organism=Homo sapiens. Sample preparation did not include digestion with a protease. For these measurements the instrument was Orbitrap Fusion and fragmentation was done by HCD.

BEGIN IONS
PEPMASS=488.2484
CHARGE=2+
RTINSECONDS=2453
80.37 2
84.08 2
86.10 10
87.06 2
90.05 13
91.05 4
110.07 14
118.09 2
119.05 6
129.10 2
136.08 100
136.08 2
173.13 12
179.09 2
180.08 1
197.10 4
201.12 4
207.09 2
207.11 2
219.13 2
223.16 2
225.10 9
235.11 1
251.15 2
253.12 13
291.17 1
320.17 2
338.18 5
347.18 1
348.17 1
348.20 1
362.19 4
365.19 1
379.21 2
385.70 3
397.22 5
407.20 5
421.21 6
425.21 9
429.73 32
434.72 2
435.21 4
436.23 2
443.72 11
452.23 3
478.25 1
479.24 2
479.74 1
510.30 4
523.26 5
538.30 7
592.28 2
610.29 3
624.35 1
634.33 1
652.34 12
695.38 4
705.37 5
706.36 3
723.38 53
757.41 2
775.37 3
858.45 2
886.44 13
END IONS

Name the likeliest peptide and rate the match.
SLSHINAYA, 95%

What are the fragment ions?
86.10 (L/I immonium), 87.06 (N immonium), 90.05 (y1+), 110.07 (H immonium), 136.08 (Y immonium), 173.13 (a2+), 197.10 (int(SH-CO)), 201.12 (b2+), 207.09 (int(SH-H2O)), 223.16 (int(HI-CO)), 225.10 (int(SH)), 235.11 (y2-H2O+), 251.15 (int(HI)), 253.12 (y2+), 320.17 (int(LSH-H2O)), 338.18 (int(LSH)), 362.19 (b7++), 365.19 (int(HIN)), 397.22 (a4+), 407.20 (b4-H2O+), 425.21 (b4+), 434.72 (b8-H2O++), 435.21 (b8-NH3++), 436.23 (int(HINA)), 443.72 (b8++), 452.23 (int(SHIN)), 479.24 (parent-H2O++), 479.74 (parent-NH3++), 510.30 (a5+), 538.30 (b5+), 624.35 (a6+), 634.33 (b6-H2O+), 652.34 (b6+), 695.38 (a7+), 705.37 (b7-H2O+), 706.36 (b7-NH3+), 723.38 (b7+), 775.37 (y7+), 858.45 (a8+), 886.44 (b8+)

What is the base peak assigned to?
m/z 136.08 represents Y immonium, namely the immonium ion of tyrosine.

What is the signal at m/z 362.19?
The peak at m/z 362.19 is b7++: the first 7 residues (SLSHINA), charge 2+.

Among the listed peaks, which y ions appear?
y1, y2 and y7.